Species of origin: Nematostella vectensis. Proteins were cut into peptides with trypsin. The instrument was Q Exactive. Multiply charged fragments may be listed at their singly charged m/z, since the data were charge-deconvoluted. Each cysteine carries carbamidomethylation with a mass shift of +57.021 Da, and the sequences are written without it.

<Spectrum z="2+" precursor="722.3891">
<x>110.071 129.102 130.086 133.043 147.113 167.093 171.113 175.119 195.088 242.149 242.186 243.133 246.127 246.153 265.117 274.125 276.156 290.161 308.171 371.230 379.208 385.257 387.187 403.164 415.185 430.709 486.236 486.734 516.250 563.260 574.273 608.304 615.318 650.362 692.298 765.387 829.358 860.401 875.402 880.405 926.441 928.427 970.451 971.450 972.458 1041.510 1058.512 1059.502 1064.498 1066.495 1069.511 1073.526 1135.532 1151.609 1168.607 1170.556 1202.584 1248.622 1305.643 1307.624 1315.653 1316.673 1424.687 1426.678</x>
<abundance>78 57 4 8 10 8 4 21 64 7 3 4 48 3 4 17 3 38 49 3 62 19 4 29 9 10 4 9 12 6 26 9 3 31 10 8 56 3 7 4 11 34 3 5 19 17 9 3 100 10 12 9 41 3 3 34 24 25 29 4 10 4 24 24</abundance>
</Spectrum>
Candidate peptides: {"KLEGELQQIEEK": 0.90}
Elemental formula: C62H106N16O23; Theoretical neutral mass: 1442.7617 Da; Mass error: +1.4 ppm; Cleavages seen: 5 of 11; From protein: HMG box domain-containing protein (NEMVEDRAFT_v1g177453, A7RG66); Residues: 278-289; Residues the ladder does not order: G4-E10
Annotated peaks:
| m/z | ion |
|---|---|
| 129.10 | y1-H2O |
| 1202.58 | y10 |
| 147.11 | y1 |
| 1315.65 | y11 |
| 387.19 | y3-H2O |
| 130.09 | y1-NH3 |
| 1151.61 | b10-NH3 |
| 1168.61 | b10 |
| 242.19 | b2 |
| 371.23 | b3 |
| 276.16 | y2 |